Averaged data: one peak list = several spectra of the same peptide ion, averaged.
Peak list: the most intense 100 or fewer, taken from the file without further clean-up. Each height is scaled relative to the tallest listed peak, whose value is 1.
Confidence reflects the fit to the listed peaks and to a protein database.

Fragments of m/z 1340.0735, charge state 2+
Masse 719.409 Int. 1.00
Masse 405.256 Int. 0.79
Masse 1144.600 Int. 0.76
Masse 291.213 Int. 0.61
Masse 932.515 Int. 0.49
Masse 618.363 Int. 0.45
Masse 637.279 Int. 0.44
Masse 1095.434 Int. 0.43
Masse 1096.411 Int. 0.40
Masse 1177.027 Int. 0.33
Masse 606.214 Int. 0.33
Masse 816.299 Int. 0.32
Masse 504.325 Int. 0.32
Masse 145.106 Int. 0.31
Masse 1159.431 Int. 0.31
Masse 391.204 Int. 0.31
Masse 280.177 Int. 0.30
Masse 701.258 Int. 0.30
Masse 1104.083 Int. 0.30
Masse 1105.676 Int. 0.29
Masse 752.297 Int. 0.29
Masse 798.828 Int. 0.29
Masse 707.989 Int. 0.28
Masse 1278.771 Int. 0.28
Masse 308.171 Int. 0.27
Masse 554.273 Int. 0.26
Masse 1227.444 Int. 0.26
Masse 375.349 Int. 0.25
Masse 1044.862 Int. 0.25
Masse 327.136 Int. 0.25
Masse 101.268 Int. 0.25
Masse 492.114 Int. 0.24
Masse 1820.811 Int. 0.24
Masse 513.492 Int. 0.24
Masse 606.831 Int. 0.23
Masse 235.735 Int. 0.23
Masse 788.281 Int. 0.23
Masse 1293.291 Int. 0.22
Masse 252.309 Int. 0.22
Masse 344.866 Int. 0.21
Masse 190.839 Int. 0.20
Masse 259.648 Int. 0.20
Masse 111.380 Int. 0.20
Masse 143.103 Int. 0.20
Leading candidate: (+144.10)-YMM(+15.99)DDDNNMMNPDNVTNVNK(+144.10)
Confidence: 50%
Alternative assignments: (+144.10)-YM(+15.99)MDDDNNMMNPDNVTNVNK(+144.10), probability 50%
Too few site-determining ions to place the modification firmly.
Assigned peaks (best match):
145.11	whole tag
280.18	a1
291.21	y1
308.17	b1
405.26	y2
504.33	y3
618.36	y4
637.28	b4-64
701.26	b4
719.41	y5
752.30	b5-64
816.30	b5
932.52	y7
1144.60	y9

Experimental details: The specimen is from Plasmodium falciparum. Frag. method: HCD.